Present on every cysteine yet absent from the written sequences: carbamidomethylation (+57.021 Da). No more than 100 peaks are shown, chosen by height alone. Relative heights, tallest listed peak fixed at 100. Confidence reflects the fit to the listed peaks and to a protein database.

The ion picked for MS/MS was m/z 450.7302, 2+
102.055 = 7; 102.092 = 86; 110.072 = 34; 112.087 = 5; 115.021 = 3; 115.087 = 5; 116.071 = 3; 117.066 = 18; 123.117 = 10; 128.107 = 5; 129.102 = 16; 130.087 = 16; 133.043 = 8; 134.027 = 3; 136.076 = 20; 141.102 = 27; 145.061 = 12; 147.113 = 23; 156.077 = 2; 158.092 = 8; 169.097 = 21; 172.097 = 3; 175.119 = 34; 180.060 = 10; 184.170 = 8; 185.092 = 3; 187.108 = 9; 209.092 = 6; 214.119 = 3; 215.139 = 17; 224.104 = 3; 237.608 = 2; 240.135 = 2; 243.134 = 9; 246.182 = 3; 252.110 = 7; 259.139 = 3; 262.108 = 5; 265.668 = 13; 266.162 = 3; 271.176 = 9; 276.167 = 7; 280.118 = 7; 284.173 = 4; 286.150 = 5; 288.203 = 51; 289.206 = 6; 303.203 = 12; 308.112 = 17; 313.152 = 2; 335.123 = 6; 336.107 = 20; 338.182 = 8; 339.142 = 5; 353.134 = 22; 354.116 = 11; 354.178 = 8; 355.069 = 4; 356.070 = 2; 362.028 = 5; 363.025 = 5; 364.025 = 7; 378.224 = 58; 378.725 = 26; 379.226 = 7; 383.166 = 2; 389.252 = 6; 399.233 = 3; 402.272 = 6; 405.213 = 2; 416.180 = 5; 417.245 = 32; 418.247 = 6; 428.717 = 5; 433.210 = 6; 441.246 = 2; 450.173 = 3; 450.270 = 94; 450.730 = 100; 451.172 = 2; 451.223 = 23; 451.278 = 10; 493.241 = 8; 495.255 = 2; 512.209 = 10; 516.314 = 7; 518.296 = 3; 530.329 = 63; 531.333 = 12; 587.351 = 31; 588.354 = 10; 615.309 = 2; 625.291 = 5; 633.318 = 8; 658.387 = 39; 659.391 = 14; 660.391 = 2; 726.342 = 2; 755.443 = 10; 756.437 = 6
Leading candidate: (-17.03)-QRDELTR
Certainty: very likely
Calculated mass: 899.4461 Da; Explained intensity: 15%; Cleavages seen: 5 of 6; Measured neutral mass: 899.446 Da
Peaks accounted for: 450.73 is parent++, 175.12 is y1, 512.21 is b4, 633.32 is y5, 158.09 is y1-NH3, 276.17 is y2, 102.06 is Imm-E, 389.25 is y3, 625.29 is b5, 112.09 is Imm-R-NH3, 518.30 is y4, 259.14 is y2-NH3, 615.31 is y5-H2O, 726.34 is b6, 383.17 is b3, 313.15 is b5++

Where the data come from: The sample: organism: Mycobacterium smegmatis; material: cell lysate immunoprecipitate; treatment: anti-FLAG pull-down; time: 12 h growth. Digestion enzyme: trypsin. Instrument: orbitrap, HCD.